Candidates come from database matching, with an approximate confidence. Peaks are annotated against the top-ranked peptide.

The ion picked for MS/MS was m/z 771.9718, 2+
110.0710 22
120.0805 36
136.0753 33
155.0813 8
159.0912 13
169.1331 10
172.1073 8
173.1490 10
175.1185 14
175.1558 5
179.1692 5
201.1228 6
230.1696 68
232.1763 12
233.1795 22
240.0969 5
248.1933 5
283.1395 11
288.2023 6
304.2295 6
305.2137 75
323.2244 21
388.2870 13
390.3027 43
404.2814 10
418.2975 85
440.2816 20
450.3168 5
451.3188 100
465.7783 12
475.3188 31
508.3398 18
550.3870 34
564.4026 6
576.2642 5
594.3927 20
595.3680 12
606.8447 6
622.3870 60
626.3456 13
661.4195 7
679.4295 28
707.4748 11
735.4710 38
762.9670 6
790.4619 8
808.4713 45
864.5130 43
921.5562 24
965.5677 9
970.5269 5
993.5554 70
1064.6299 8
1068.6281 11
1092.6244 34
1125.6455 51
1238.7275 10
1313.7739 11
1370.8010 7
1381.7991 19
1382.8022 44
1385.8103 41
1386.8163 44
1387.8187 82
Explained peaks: 451.3188 y1 | 550.3870 y2 | 679.4295 y3 | 808.4713 y4 | 921.5562 y5 | 1068.6281 y6 | 1125.6455 y7 | 418.2975 b1 | 475.3188 b2 | 622.3870 b3 | 735.4710 b4 | 864.5130 b5 | 993.5554 b6 | 1092.6244 b7 | 661.4195 y3-H2O | 790.4619 y4-H2O | 390.3027 a1 | 594.3927 a3 | 707.4748 a4 | 1064.6299 a7 | 762.9670 precursor-H2O++ | 120.0805 immonium F | 305.2137 whole tag
Top hit: [TMTpro]-IGFIEEVK[TMTpro] [almost certain, 99%]
Precursor error: -1.5 ppm
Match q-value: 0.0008
Source protein: Serpin B12 (SERPINB12, Q96P63)
Protein positions: 232-239
Organism: Homo sapiens
Neutral mass: 1541.929 Da

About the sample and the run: The analysed material came from Homo sapiens. enzyme=trypsin. Fragment spectra were generated by HCD and measured on Orbitrap Exploris 480.